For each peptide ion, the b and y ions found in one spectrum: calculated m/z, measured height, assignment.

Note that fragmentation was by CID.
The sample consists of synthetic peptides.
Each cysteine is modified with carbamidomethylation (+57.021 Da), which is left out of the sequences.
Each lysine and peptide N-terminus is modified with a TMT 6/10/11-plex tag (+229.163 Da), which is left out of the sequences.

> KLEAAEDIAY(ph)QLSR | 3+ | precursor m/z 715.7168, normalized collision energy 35
262.15 6 y2
294.22 4 b1^2
350.76 7 b2^2
375.24 5 y3
409.18 1 y6^2
415.28 49 b3^2
450.80 16 b4^2
465.73 2 y7^2
486.32 28 b5^2
503.29 5 y4
523.24 2 y8^2
550.84 39 b6^2
587.43 7 b1
608.35 100 b7^2
623.28 2 y10^2
658.80 8 y11^2
664.89 27 b8^2
700.51 51 b2
723.32 1 y12^2
746.32 15 y5
779.86 8 y13^2
817.36 32 y6
821.93 19 b10^2
829.55 9 b3
885.96 16 b11^2
900.59 4 b4
930.44 39 y7
942.50 17 b12^2
971.63 3 b5
986.02 13 b13^2
1045.47 15 y8
1100.67 3 b6
1174.51 3 y9
1215.70 3 b7
1245.55 5 y10
1316.59 7 y11
1328.78 2 b8

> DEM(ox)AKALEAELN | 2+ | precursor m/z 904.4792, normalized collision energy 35
345.20 15 b1
446.22 2 y4
474.24 8 b2
558.83 14 y8^2
560.81 5 b6^2
617.35 17 b7^2
621.28 3 b3
667.86 3 y10^2
681.87 55 b8^2
688.35 2 y6
692.31 4 b4
717.39 33 b9^2
732.38 2 y11^2
759.39 3 y7
781.91 93 b10^2
838.45 100 b11^2
1049.57 4 b5
1116.65 7 y8
1120.61 4 b6
1187.68 2 y9
1233.69 4 b7
1334.72 4 y10
1362.73 2 b8
1463.76 7 y11
1562.81 1 b10

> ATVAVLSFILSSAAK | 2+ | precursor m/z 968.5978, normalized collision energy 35
301.21 5 b1
376.28 60 y1
402.26 21 b2
447.31 38 y2
459.79 4 y7^2
501.32 22 b3
518.35 27 y3
533.33 4 y8^2
572.36 74 b4
605.38 48 y4
633.39 6 y10^2
671.43 100 b5
692.41 71 y5
767.97 9 y13^2
784.51 77 b6
805.50 78 y6
818.50 19 y14^2
871.55 60 b7
918.58 44 y7
1018.61 21 b8
1065.65 58 y8
1131.70 57 b9
1152.68 91 y9
1244.78 45 b10
1265.77 56 y10
1331.81 26 b11
1364.84 31 y11
1435.87 25 y12
1534.94 19 y13
1560.92 9 b14

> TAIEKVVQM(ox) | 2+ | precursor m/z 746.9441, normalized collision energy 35
402.26 4 b2
501.32 9 b5^2
515.34 9 b3
550.86 22 b6^2
600.39 52 b7^2
644.38 9 b4
664.42 100 b8^2
849.51 4 y5
978.55 4 y6
1100.71 9 b6
1199.78 13 b7

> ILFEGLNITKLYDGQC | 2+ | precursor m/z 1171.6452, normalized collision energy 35
343.25 7 b1
456.34 10 b2
603.41 11 b3
642.22 4 y5
732.45 21 b4
755.30 5 y6
777.41 2 y11^2
789.47 7 b5
794.50 20 b10^2
851.04 18 b11^2
870.45 4 y13^2
902.55 15 b6
932.57 27 b12^2
943.98 6 y14^2
990.08 100 b13^2
1000.52 5 y15^2
1016.60 26 b7
1018.60 15 b14^2
1082.62 62 b15^2
1112.56 12 y7
1129.68 17 b8
1213.61 19 y8
1230.73 10 b9
1326.69 6 y9
1440.74 6 y10
1553.82 2 y11
1587.99 11 b10
1610.84 15 y12
1701.07 11 b11
1739.88 8 y13
1886.95 10 y14
2000.04 4 y15

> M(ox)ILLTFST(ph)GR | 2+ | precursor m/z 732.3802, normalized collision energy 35
232.14 64 y2
324.13 3 y5^2
374.65 2 y6^2
377.21 40 b1
413.15 4 y3
431.20 5 y7^2
487.74 6 y8^2
490.29 30 b2
500.19 10 y4
544.28 27 y9^2
603.37 35 b3
647.25 100 y5
716.46 67 b4
748.30 24 y6
817.51 39 b5
861.39 16 y7
964.57 18 b6
974.47 26 y8
1051.61 19 b7
1087.55 25 y9
1232.62 2 b8
1289.64 12 b9